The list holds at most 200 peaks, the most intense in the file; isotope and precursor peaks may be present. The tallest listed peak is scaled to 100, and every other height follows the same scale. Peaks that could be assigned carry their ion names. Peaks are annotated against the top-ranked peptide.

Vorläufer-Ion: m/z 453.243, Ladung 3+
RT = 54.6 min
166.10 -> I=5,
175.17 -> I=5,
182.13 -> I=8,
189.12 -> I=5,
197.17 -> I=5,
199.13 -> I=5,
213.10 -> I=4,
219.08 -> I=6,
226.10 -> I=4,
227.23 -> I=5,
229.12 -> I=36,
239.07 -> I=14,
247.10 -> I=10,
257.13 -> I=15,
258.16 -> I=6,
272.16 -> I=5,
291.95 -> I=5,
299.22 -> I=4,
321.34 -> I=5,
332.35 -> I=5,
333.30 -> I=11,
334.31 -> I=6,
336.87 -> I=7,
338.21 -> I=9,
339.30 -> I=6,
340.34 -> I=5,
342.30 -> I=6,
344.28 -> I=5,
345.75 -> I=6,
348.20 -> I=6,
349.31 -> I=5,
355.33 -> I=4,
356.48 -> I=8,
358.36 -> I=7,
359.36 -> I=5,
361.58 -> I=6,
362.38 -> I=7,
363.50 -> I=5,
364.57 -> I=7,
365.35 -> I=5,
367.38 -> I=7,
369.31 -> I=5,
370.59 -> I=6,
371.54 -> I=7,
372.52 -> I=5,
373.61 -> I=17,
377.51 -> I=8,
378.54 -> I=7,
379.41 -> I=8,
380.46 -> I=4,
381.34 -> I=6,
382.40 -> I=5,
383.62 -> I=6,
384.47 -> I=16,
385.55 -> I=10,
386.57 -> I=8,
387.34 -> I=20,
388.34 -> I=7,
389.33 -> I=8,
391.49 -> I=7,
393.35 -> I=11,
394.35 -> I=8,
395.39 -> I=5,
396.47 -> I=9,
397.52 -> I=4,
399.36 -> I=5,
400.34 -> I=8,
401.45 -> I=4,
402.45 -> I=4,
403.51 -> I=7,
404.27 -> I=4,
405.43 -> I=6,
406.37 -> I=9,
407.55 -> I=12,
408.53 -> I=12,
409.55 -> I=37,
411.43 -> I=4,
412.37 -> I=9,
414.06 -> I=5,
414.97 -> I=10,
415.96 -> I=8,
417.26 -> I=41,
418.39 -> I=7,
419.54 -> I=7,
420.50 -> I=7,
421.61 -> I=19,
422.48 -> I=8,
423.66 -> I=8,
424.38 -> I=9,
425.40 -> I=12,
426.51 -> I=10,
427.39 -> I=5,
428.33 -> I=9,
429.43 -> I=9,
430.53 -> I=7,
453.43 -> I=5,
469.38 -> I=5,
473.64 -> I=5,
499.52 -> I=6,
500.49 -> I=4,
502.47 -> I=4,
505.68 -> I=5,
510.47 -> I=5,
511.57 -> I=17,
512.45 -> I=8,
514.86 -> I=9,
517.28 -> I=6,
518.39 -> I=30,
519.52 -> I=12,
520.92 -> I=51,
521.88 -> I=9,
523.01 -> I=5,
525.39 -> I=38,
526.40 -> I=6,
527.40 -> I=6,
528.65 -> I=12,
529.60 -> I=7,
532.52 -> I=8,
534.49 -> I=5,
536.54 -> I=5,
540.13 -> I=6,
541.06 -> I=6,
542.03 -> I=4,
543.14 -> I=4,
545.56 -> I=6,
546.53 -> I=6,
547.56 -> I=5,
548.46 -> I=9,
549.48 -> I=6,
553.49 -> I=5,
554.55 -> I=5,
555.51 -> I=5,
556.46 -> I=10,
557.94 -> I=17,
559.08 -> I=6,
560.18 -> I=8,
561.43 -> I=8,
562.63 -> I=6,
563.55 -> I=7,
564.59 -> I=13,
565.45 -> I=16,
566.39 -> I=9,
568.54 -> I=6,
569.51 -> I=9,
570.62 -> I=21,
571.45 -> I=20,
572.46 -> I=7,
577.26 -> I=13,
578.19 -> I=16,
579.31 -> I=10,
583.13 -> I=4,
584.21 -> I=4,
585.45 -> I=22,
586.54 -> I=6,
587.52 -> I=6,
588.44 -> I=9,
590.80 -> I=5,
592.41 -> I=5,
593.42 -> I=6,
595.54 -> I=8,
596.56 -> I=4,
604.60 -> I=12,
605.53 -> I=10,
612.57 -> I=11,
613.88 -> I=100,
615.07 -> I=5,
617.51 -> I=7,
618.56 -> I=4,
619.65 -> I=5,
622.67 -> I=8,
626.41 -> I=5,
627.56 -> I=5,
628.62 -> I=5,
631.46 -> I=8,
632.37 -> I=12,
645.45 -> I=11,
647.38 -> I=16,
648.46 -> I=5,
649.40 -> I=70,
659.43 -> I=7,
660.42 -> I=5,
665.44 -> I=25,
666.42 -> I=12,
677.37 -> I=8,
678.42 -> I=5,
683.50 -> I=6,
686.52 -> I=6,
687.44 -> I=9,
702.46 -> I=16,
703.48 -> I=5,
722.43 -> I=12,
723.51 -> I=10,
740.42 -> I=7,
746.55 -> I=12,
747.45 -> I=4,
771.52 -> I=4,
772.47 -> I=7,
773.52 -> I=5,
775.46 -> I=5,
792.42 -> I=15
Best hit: not identified

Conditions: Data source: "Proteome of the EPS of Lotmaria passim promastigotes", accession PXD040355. Experimental condition: organism: Lotmaria passim; material: extracellular polymeric substances with extracellular vesicles from promastigotes; time: late-log phase; extract: 100,000 x g ultracentrifugation pellet, in-gel trypsin digest. Peptides were generated by digestion with trypsin. Fragment spectra were generated by CID and measured on LTQ Orbitrap Velos. Fragments were measured at unit resolution, so match them within 0.5 m/z.